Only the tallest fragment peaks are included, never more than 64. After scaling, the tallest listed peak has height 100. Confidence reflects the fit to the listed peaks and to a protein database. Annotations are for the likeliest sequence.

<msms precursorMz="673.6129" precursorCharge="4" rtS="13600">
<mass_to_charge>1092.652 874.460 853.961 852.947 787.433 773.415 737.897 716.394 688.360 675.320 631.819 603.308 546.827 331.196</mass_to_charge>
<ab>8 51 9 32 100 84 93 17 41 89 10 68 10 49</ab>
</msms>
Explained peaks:
ion	m/z
y3	331.20
y6	603.31
y7	716.39
y8	773.42
y9	874.46
b11^2+	631.82
b12^2+	688.36
b13^2+	737.90
b14^2+	787.43
b15^2+	852.95
Leading candidate: IKEDPSLNHDILVVMLTGISNAPSK (confidence 0.90)
Elemental formula: C118H199N31O38S; Calculated mass: 2690.4313 Da; Mass error: -3.3 ppm; Matched intensity: 82%; Bond coverage: 10 of 24; Source protein: histidine kinase (PP_4824, Q88DK1); Precursor neutral mass: 2690.422 Da

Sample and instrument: Organism(s): Pseudomonas putida KT2440. Sample conditions: strain: PaW85 (KT2440 isogenic); material: whole cells; genotype: rluA deletion; medium: M9 glucose + casamino acids; time: mid-log phase. The proteins underwent trypsin digestion. Acquisition instrument: LTQ Orbitrap XL.